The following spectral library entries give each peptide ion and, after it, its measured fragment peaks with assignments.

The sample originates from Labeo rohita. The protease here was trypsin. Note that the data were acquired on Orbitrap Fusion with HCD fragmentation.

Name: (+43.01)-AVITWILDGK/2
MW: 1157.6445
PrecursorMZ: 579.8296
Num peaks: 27
115.049 5 b(1)
117.264 2
143.117 3
160.924 3
161.447 4
171.779 4
173.469 100
173.487 9
186.122 5 a(2)
204.132 6 y(2)
214.117 21 b(2)
264.223 4
288.131 6
301.139 30
319.157 9 y(3)
327.200 7 b(3)
355.070 7
356.063 4
357.068 12
383.205 6
432.240 12 y(4)
545.324 8 y(5)
558.476 4
603.382 4
731.403 13 y(6)
832.450 24 y(7)
945.533 11 y(8)
P(correct): 85%

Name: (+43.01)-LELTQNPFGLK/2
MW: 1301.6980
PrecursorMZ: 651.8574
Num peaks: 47
120.080 8 imm F
125.919 6
129.101 90 a(1)
133.085 19
136.074 13
140.103 6
143.117 11
147.111 21 y(1)
149.043 10
157.096 76 b(1)
159.090 19
173.463 39
173.482 30
175.118 14
187.143 17 int. LT-CO
215.137 35 int. LT
227.773 8
243.107 9 int. QN
243.132 34 int. EL
286.137 66 b(2)
298.136 10
308.160 9
309.239 8
317.216 16 y(3)
355.069 16
359.026 23
360.194 16
399.219 21 b(3)
429.084 14
473.277 22
500.275 14
524.775 9
561.335 57 y(5)
586.363 14
637.293 8
675.377 50 y(6)
685.427 20
744.850 10
786.418 28
803.432 35 y(7)
813.483 12
904.481 100 y(8)
985.533 12
999.542 14
1017.560 57 y(9)
1129.606 11
1146.607 29 y(10)
P(correct): 85%

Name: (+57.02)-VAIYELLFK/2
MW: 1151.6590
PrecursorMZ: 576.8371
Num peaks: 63
102.945 1
110.071 2
120.073 1
120.080 16 imm F
129.090 4
129.101 100 a(1)
130.085 3 y(1)-NH3
136.075 5 imm Y
144.835 2
147.112 6 y(1)
155.117 5
165.100 2
173.458 4
173.476 42
175.117 3
183.111 12
184.071 2
188.959 2
195.075 2
200.118 4
200.138 63 a(2)
201.122 20
212.274 2
228.132 39 b(2)
229.115 4
230.075 2
241.079 2
277.152 5 y(2)-NH3
285.009 5
293.111 7 int. YE
294.179 16 y(2)
299.059 3
341.215 4 b(3)
355.067 23
355.114 4
356.214 3 int. ELL
391.159 4
406.194 24 int. IYE
407.262 12 y(3)
423.223 4
463.732 3
473.277 3
477.232 6 int. AIYE
491.285 3
501.905 3
519.277 11 int. IYEL
520.346 9 y(4)
590.310 5
632.358 5 y(5)-NH3
633.316 4 b(5)
649.387 6 y(5)
651.328 5
666.336 4
717.396 3
762.363 4
779.385 6
804.430 4
812.449 28 y(6)
925.532 42 y(7)
926.503 19
972.032 3
996.564 23 y(8)
1008.564 3
P(correct): 85%